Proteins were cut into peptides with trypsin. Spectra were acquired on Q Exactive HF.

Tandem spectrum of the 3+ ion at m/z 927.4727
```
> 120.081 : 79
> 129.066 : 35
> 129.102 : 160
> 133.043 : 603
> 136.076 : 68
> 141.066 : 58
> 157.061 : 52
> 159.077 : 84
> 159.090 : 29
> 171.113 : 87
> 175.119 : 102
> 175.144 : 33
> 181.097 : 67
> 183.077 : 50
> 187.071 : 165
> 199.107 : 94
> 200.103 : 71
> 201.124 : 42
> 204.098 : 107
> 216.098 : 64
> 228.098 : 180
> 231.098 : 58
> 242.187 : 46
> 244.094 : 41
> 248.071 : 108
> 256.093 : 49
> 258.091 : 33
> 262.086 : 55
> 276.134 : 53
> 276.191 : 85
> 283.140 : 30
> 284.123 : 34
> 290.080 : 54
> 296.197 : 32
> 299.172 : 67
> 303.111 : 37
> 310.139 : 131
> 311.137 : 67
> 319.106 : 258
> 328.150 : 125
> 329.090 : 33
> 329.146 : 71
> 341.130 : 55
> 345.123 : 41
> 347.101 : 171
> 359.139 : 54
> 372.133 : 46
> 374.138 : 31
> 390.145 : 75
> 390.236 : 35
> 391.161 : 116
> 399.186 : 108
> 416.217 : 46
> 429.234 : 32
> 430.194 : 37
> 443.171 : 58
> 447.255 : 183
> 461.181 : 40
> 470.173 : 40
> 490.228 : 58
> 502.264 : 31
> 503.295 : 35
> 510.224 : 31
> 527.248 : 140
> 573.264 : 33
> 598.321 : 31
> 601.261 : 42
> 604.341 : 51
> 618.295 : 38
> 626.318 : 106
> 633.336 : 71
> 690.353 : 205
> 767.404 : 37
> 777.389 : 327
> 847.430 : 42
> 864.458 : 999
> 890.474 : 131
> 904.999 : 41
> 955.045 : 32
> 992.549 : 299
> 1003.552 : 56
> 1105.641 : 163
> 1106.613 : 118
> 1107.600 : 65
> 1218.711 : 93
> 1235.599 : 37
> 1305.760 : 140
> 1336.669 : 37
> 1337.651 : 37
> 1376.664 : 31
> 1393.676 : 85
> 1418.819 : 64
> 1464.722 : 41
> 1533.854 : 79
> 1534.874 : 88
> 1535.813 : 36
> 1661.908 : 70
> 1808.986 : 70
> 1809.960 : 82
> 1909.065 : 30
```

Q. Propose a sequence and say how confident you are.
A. GEC[Carbamidomethyl]PTEAQVFQDLSLLKPYTQTVR
P(correct): 0.99

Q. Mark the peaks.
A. imm. F (120.081), imm. C(cam) (133.043), imm. Y (136.076), a2 (159.077), y1 (175.119), b2 (187.071), int. AQV (299.172), int. PTE-H2O (310.139), int. EAQ-H2O (311.137), a3 (319.106), int. PTE (328.150), b3-H2O (329.090), int. EAQ (329.146), int. C[Carbamidomethyl]PT-H2O (341.130), b3 (347.101), int. C[Carbamidomethyl]PT (359.139), int. FQD (391.161), int. PTEA (399.186), int. DLSL (429.234), int. TEAQ (430.194), int. VFQD (490.228), y4 (503.295), int. PTEAQ (527.248), y5 (604.341), int. PTEAQV (626.318), y6 (767.404), y7-NH3 (847.430), y7 (864.458), y15++ (904.999), y8 (992.549), y9 (1105.641), y10 (1218.711), y11 (1305.760), y12 (1418.819), y13 (1533.854), y14 (1661.908), y15 (1808.986)

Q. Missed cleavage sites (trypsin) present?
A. No missed sites.